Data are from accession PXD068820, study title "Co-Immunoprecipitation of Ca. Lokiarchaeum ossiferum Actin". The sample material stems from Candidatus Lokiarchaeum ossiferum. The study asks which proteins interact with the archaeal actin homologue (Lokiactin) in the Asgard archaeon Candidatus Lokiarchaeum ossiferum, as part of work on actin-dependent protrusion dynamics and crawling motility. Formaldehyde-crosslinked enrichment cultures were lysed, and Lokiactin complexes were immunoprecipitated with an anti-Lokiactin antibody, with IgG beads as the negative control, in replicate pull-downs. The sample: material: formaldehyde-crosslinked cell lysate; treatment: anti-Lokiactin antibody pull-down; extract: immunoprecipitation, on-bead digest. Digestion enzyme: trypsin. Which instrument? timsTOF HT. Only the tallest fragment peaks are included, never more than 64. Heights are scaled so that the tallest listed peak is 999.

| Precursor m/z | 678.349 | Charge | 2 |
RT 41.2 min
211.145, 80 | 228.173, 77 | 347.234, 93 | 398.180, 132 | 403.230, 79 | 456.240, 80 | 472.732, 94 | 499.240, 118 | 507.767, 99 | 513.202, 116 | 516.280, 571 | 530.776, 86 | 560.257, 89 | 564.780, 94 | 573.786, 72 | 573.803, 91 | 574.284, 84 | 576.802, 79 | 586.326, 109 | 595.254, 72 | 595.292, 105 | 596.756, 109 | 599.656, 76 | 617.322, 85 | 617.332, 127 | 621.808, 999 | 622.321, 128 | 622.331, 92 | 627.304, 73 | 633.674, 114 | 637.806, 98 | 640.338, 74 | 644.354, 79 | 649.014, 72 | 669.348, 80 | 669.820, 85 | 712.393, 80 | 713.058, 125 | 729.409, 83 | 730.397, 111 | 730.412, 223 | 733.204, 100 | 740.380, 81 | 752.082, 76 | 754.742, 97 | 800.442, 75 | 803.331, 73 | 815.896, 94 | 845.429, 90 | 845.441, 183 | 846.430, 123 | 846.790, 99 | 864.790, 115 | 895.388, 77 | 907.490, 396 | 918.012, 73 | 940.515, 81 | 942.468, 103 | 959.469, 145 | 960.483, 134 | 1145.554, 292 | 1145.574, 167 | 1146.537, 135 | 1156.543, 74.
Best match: LPWNDITPASNK
Chance of being right: 0.99
Runners-up: none in contention
Mods: none | Molecular formula: C61H94N16O19 | Calculated mass: 1354.6881 Da | Source protein: Tungsten-containing aldehyde ferredoxin oxidoreductase (NEF87_000081, A0ABY6HJT9) | Organism: Candidatus Lokiarchaeum | Precursor neutral mass: 1354.683 Da
Peak assignments: 211.145 = b2 | 398.180 = int. PWN | 516.280 = y5 | 564.780 = y10-17(2+) | 617.322 = y6 | 621.808 = y11(2+) | 669.348 = p-18(2+) | 712.393 = y7-18 | 730.412 = y7 | 845.441 = y8 | 942.468 = y9-17 | 959.469 = y9 | 1145.554 = y10